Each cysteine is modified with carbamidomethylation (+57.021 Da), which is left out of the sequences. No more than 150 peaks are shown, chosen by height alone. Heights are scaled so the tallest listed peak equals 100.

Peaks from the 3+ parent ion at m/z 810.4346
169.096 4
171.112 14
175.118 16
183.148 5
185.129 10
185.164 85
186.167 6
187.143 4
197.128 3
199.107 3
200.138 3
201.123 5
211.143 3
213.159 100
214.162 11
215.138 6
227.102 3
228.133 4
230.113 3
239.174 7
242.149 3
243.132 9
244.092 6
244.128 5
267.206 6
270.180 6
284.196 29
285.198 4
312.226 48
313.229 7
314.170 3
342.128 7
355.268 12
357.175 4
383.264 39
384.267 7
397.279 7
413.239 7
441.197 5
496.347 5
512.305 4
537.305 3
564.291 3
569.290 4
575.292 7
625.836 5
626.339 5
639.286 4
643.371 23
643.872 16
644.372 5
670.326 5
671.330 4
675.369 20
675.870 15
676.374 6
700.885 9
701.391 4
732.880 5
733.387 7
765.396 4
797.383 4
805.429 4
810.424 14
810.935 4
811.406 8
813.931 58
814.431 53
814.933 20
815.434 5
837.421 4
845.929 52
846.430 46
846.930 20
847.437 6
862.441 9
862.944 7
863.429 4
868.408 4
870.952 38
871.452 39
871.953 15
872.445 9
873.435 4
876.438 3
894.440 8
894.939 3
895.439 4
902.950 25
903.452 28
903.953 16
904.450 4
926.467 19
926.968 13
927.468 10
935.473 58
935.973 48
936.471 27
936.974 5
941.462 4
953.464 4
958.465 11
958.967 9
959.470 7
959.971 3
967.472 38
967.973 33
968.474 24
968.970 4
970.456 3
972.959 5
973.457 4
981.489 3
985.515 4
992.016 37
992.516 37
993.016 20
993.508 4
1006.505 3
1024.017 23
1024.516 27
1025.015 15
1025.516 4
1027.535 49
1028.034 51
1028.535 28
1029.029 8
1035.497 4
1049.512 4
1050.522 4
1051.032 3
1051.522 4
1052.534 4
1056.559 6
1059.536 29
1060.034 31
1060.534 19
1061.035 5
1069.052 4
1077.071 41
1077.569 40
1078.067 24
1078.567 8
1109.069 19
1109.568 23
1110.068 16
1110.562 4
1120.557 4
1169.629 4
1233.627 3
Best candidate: VIVAIENPEDVIAISARPYGM(ox)R
Probability correct: 0.99
Chemical formula: C107H177N29O33S
Calculated monoisotopic mass: 2428.2784 Da
Share of listed intensity explained: 88%
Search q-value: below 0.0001
From protein: 40S ribosomal protein SA (PTTT1_LOCUS25062, A0A8J9T479)
Residues: 67-88
Taxon: Phaeodactylum tricornutum
Residues the ladder does not order: V1-I2, P8-E9, A13-I14, S15-R17, P18-M21
Ion assignments: {"175.118": "y1", "639.286": "y5", "953.464": "y8", "569.290": "y10^2+", "625.836": "y11^2+", "675.369": "y12^2+", "732.880": "y13^2+", "845.929": "y15^2+", "902.950": "y16^2+", "967.472": "y17^2+", "1024.017": "y18^2+", "1059.536": "y19^2+", "1109.069": "y20^2+", "213.159": "b2", "312.226": "b3", "383.264": "b4", "496.347": "b5", "575.292": "y5-CH4SO", "1049.512": "y9-NH3", "1120.557": "y10-NH3", "1233.627": "y11-NH3", "643.371": "y12-CH4SO^2+", "700.885": "y13-CH4SO^2+", "813.931": "y15-CH4SO^2+", "837.421": "y15-NH3^2+", "870.952": "y16-CH4SO^2+", "894.440": "y16-NH3^2+", "935.473": "y17-CH4SO^2+", "958.465": "y17-H2O^2+", "992.016": "y18-CH4SO^2+", "1027.535": "y19-CH4SO^2+", "1050.522": "y19-H2O^2+", "1077.071": "y20-CH4SO^2+", "185.164": "a2", "355.268": "a4", "171.112": "internal VA", "185.129": "internal AI", "199.107": "internal PE-CO", "201.123": "internal IS", "215.138": "internal IE-CO", "227.102": "internal PE", "243.132": "internal IE", "244.092": "internal EN", "284.196": "internal IVA", "314.170": "internal AIE", "342.128": "internal PED", "357.175": "internal IEN", "397.279": "internal IVAI", "413.239": "internal VAIE", "441.197": "internal PEDV", "186.167": "a2 iso1", "214.162": "b2 iso1", "285.198": "internal IVA iso1", "313.229": "b3 iso1", "384.267": "b4 iso1", "626.339": "y11^2+ iso1", "643.872": "y12-CH4SO^2+ iso1", "644.372": "y12-CH4SO^2+ iso2", "675.870": "y12^2+ iso1", "676.374": "y12^2+ iso2", "701.391": "y13-CH4SO^2+ iso1", "733.387": "y13^2+ iso1", "814.431": "y15-CH4SO^2+ iso1", "814.933": "y15-CH4SO^2+ iso2", "815.434": "y15-CH4SO^2+ iso3", "846.430": "y15^2+ iso1", "846.930": "y15^2+ iso2", "847.437": "y15^2+ iso3", "871.452": "y16-CH4SO^2+ iso1", "871.953": "y16-CH4SO^2+ iso2", "894.939": "y16-NH3^2+ iso1", "895.439": "y16-NH3^2+ iso2", "903.452": "y16^2+ iso1", "903.953": "y16^2+ iso2", "904.450": "y16^2+ iso3", "935.973": "y17-CH4SO^2+ iso1", "936.471": "y17-CH4SO^2+ iso2", "936.974": "y17-CH4SO^2+ iso3", "958.967": "y17-H2O^2+ iso1", "959.470": "y17-H2O^2+ iso2", "959.971": "y17-H2O^2+ iso3", "967.973": "y17^2+ iso1", "968.474": "y17^2+ iso2", "968.970": "y17^2+ iso3", "992.516": "y18-CH4SO^2+ iso1", "993.016": "y18-CH4SO^2+ iso2", "1024.516": "y18^2+ iso1", "1025.015": "y18^2+ iso2", "1025.516": "y18^2+ iso3", "1028.034": "y19-CH4SO^2+ iso1", "1028.535": "y19-CH4SO^2+ iso2", "1029.029": "y19-CH4SO^2+ iso3", "1051.032": "y19-H2O^2+ iso1", "1060.034": "y19^2+ iso1", "1060.534": "y19^2+ iso2", "1061.035": "y19^2+ iso3", "1077.569": "y20-CH4SO^2+ iso1", "1078.067": "y20-CH4SO^2+ iso2", "1078.567": "y20-CH4SO^2+ iso3", "1109.568": "y20^2+ iso1", "1110.068": "y20^2+ iso2", "1110.562": "y20^2+ iso3"}

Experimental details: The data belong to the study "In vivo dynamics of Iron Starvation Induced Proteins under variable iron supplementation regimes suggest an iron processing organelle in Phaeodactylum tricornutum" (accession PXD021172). The sample was sourced from Phaeodactylum tricornutum. The sample: material: cells. The proteins had been digested by trypsin. Data were collected on Q Exactive Plus.